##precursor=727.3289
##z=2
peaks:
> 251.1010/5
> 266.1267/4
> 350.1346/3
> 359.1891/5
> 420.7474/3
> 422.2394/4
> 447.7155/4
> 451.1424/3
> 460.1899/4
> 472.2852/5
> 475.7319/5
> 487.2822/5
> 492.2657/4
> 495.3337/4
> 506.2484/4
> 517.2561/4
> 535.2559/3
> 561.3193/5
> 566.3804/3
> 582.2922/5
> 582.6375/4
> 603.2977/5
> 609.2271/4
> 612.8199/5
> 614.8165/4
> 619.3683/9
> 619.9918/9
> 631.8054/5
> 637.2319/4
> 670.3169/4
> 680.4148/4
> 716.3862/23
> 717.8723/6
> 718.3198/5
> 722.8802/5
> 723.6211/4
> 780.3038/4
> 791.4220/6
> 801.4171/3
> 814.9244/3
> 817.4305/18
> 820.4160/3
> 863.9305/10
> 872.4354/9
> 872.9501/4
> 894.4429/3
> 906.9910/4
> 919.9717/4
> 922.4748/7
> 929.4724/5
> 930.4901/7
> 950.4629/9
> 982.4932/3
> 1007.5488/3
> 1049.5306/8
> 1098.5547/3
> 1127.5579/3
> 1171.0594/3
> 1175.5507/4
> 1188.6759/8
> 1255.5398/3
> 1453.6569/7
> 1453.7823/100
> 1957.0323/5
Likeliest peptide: DYDGWTPLHAAAH (confidence 0.70)
Observed mass: 1452.643 Da
Fragment assignments: 251.1010: a2 | 451.1424: b4 | 506.2484: y5 | 609.2271: a5 | 637.2319: b5 | 716.3862: y7 | 718.3198: p-H2O++ | 817.4305: y8 | 1175.5507: y11 | 1453.6569: p

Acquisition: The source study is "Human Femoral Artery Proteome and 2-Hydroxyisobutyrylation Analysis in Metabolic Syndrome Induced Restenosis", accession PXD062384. The sample comes from Homo sapiens. Digestion was done with trypsin. Note that the instrument was timsTOF Pro. Charge deconvolution was applied to those fragments whose charge was readable.